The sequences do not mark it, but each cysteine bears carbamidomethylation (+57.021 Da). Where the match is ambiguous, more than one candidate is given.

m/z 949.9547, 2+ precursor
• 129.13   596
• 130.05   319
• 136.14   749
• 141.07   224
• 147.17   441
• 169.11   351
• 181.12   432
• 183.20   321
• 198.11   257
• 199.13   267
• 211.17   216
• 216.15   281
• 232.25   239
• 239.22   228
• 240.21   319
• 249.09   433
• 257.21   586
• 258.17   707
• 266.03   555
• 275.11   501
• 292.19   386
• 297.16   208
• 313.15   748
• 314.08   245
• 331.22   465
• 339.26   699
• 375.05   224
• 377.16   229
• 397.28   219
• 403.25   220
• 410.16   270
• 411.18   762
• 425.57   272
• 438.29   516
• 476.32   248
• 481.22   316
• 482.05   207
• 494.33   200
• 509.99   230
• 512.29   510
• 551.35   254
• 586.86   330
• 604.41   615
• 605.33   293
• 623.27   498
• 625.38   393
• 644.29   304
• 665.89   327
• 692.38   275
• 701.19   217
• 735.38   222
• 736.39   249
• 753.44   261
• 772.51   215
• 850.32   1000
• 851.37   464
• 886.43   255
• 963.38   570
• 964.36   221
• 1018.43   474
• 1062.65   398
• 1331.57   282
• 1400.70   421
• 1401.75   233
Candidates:
* QSDPAPLQHQMDIYQK (99%)
Formula: C82H127N23O27S | Calculated mass: 1897.8992 Da | Share of listed intensity explained: 38% | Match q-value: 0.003 | Protein: Transketolase (TKT, P29401) | Protein positions: 189-204 | Taxon: Homo sapiens | Order not fixed by the main ion series: Q1-S2, P6-Q8, H9-D12
Ion assignments:
| m/z | ion |
|---|---|
| 147.17 | y1 |
| 275.11 | y2 |
| 438.29 | y3 |
| 551.35 | y4 |
| 1062.65 | y8 |
| 1400.70 | y11 |
| 701.19 | y11 2+ |
| 736.39 | y12 2+ |
| 216.15 | b2 |
| 331.22 | b3 |
| 129.13 | y1-H2O |
| 257.21 | y2-H2O |
| 198.11 | b2-H2O |
| 199.13 | b2-NH3 |
| 313.15 | b3-H2O |
| 410.16 | b4-H2O |
| 411.18 | b4-NH3 |
| 481.22 | b5-H2O |
| 692.38 | b7-NH3 |
| 1331.57 | b12-NH3 |
| 136.14 | Y immonium |
| 1401.75 | y11 13C |

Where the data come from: The sample originates from Homo sapiens. Sample details: run type: fraction series; strain: HCCLM3; material: cultured cells; health: hepatocellular carcinoma; medium: DMEM with 10% fetal bovine serum; extract: whole-cell lysate tryptic peptides, high-pH reversed-phase fractionated; fraction: 3. Digestion: trypsin. The mass spectrometer used was Q Exactive HF, with HCD as the fragmentation method. Fragment masses are of low resolution, good to about 0.5 m/z.